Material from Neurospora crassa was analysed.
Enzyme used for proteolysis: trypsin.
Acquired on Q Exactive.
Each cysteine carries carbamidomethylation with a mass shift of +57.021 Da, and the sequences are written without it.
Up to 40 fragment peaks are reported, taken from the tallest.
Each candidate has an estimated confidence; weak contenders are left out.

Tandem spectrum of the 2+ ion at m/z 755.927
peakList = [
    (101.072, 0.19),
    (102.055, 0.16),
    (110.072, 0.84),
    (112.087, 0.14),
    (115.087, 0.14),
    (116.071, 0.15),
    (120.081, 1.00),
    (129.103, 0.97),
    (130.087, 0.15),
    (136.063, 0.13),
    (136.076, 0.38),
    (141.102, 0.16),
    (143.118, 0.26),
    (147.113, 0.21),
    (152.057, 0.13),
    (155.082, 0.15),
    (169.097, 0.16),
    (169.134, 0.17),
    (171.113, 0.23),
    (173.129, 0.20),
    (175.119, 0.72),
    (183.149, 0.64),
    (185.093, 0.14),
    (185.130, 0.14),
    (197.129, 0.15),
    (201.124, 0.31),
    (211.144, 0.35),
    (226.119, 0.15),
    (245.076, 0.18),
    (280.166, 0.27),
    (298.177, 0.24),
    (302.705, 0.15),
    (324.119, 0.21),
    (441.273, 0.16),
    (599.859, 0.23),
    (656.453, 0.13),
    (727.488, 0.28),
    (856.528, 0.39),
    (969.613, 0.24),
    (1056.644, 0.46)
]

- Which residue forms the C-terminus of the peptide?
  R, arginine.

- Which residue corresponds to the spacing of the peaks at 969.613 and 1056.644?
  It works out to 87.031, which fits serine (S) (residue mass 87.032).

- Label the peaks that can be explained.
  175.12: y1+ +R; 656.45: y6+; 727.49: y7+ +A; 856.53: y8+ +E; 969.61: y9+ +L; 1056.64: y10+ +S; 245.08: b2+ +ED; 324.12: b3-H2O+; 102.06: a1+; 280.17: internal PLS-H2O; 298.18: internal PLS; 112.09: imm R-NH3

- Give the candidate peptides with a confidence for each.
    EDPLSLEAALIAIR 99%

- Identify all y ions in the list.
  y1, y6, y7, y8, y9 and y10.

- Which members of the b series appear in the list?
  b2.

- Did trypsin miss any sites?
  Zero missed sites.